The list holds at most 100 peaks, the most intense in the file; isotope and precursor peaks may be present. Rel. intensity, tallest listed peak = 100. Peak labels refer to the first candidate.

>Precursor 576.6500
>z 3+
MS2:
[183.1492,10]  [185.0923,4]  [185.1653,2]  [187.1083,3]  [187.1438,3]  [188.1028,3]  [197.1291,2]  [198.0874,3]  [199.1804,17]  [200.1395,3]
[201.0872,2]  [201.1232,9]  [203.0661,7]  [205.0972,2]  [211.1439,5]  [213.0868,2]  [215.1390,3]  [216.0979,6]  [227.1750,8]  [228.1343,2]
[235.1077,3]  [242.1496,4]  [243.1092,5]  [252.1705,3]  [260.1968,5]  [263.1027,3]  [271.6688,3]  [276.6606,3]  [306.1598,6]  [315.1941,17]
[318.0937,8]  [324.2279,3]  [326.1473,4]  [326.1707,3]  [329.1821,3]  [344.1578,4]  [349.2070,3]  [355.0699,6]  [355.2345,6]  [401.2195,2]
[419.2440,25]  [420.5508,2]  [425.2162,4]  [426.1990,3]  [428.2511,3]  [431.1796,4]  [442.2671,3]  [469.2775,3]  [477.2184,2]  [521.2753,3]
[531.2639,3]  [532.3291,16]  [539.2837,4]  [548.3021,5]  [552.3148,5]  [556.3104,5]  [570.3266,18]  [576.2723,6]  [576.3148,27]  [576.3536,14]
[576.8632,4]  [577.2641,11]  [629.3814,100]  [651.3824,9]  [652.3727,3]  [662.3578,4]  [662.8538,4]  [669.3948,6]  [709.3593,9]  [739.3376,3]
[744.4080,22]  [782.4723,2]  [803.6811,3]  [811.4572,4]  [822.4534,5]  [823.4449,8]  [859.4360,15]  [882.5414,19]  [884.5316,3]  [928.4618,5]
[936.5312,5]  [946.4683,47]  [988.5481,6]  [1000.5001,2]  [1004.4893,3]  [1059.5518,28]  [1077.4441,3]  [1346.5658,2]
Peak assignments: 183.1492: int. PI-CO, 185.0923: int. DP-CO, 188.1028: int. NT-CO, 198.0874: int. NT-H2O, 199.1804: a2, 201.1232: int. TV, 203.0661: int. SD, 211.1439: int. PI, 213.0868: int. DP, 216.0979: int. NT, 227.1750: b2, 242.1496: int. IQ, 243.1092: int. QN, 306.1598: y2, 315.1941: y5^2, 318.0937: int. SDD, 324.2279: int. PIL, 326.1473: int. QNT-H2O, 326.1707: int. DPI, 344.1578: int. QNT, 355.2345: b3, 419.2440: y3, 428.2511: int. NTVL, 431.1796: int. LSDD, 469.2775: b4, 521.2753: y9-H2O^2, 532.3291: y4, 552.3148: b5-H2O, 570.3266: b5, 629.3814: y5, 651.3824: b6-H2O, 652.3727: b6-NH3, 669.3948: b6, 744.4080: y6, 782.4723: b7, 859.4360: y7, 928.4618: y8-H2O, 946.4683: y8, 1059.5518: y9
Leading candidate: LIQNTVLSDDPILMR
Confidence in the match: 99%
Formula: C75H130N20O24S | Matched intensity: 66% | Backbone bonds with an ion: 12 of 14 | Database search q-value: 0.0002 | From protein: General negative regulator of transcription subunit 1 (CDC39, P25655) | Protein positions: 1513-1527

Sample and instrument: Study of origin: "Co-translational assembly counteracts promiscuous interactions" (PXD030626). The biological source of the sample is Saccharomyces cerevisiae. Experimental condition: material: affinity pull-down eluate. For digestion, trypsin was used. These spectra were measured on Orbitrap Fusion Lumos. The software merged each recognised isotope cluster into one peak at charge 1.